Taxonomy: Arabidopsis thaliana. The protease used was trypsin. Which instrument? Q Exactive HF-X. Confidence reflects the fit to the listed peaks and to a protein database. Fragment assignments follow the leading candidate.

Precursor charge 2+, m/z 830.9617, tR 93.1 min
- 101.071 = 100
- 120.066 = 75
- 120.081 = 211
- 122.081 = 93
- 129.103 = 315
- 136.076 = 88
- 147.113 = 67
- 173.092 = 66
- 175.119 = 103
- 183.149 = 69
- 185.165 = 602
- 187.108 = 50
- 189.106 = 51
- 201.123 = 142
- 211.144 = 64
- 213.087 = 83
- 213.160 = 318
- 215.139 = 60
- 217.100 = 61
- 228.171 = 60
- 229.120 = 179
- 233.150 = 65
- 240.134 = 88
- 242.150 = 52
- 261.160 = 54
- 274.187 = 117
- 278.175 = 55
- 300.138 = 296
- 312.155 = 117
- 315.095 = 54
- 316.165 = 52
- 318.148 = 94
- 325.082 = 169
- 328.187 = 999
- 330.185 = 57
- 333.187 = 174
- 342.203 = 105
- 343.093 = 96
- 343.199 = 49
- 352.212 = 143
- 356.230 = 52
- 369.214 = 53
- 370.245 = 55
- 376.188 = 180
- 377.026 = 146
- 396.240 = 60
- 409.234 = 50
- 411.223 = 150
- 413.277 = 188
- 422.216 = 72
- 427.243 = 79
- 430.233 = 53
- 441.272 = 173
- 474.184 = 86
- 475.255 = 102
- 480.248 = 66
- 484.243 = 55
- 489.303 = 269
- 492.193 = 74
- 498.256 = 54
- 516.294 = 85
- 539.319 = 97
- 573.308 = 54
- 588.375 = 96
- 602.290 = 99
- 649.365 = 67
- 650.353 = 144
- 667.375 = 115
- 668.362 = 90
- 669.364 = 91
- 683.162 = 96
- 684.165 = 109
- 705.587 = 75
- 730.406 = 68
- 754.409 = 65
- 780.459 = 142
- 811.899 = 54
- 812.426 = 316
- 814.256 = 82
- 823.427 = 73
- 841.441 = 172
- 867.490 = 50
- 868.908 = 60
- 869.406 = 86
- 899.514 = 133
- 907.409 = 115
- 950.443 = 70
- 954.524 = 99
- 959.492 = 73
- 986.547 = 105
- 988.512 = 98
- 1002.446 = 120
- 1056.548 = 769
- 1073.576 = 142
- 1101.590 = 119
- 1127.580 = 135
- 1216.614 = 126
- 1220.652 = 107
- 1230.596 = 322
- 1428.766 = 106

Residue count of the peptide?
It has 15 residues.

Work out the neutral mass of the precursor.
1659.909 Da, found by subtracting 1.00728 from the m/z and multiplying the difference by 2.

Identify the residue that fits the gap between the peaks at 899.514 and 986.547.
Peak-to-peak difference 87.033; matches serine (S), residue mass 87.032.

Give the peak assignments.
120.066 (y1 +T), 233.150 (y2 +I), 489.303 (y4 +KQ), 588.375 (y5 +V), 899.514 (y8 +PDV), 986.547 (y9 +S), 1073.576 (y10 +S), 1220.652 (y11 +F), 667.375 (y12^2 +L), 213.160 (b2 +VI), 328.187 (b3 +D), 441.272 (b4 +L), 1428.766 (b13), 215.139 (y2-H2O), 343.199 (y3-H2O), 1056.548 (y10-NH3), 841.441 (b8-H2O), 185.165 (a2), 413.277 (a4), 312.155 (int. PDV), 342.203 (int. IDL), 356.230 (int. VKQ), 370.245 (int. KQI), 376.188 (int. DLF), 411.223 (int. PDVV), 539.319 (int. PDVVK), 101.071 (Q immonium), 120.081 (F immonium)

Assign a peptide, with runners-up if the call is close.
VIDLFSSPDVVKQIT [confident, 99%]